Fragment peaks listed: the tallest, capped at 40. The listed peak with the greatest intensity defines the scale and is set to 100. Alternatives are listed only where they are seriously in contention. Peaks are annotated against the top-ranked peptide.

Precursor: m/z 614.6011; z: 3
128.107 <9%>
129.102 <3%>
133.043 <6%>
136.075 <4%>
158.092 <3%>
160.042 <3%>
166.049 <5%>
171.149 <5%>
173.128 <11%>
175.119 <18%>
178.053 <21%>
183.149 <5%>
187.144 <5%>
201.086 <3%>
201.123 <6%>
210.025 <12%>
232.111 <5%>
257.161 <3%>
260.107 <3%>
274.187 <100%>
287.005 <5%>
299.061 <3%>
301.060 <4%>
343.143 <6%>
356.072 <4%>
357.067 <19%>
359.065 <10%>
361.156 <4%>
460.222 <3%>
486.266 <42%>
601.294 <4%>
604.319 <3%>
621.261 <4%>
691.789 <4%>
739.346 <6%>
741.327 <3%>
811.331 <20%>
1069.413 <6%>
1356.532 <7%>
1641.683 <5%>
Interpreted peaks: {"175.12": "y1", "274.19": "y2", "486.27": "y4", "601.29": "y5", "691.79": "y12^2", "741.33": "y13^2", "1641.68": "y14", "201.12": "b2", "361.16": "b3", "460.22": "b4", "811.33": "b7", "1356.53": "b12", "158.09": "y1-NH3", "257.16": "y2-NH3", "343.14": "b3-H2O", "173.13": "a2", "232.11": "int(C[Carbamidomethyl]V-CO)", "260.11": "int(C[Carbamidomethyl]V)", "133.04": "C(cam) immonium"}
Sequence: VTC[Carbamidomethyl]VVVDVSEDDPDVR with a calcium ion in place of two protons (+37.947 Da); the site is not settled (0.90)
Protein match: MAb 110 heavy chain (HC, A0A0F7QZE4)

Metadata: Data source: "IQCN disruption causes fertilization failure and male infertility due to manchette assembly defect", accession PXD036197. The sample derives from Mus musculus. Recorded for this sample: strain: C57BL/6J; material: testis; time: 8 weeks of age; extract: calmodulin immunoprecipitation eluate. For digestion, trypsin was used. What were the spectra measured on? Q Exactive HF. Charge deconvolution was applied to those fragments whose charge was readable.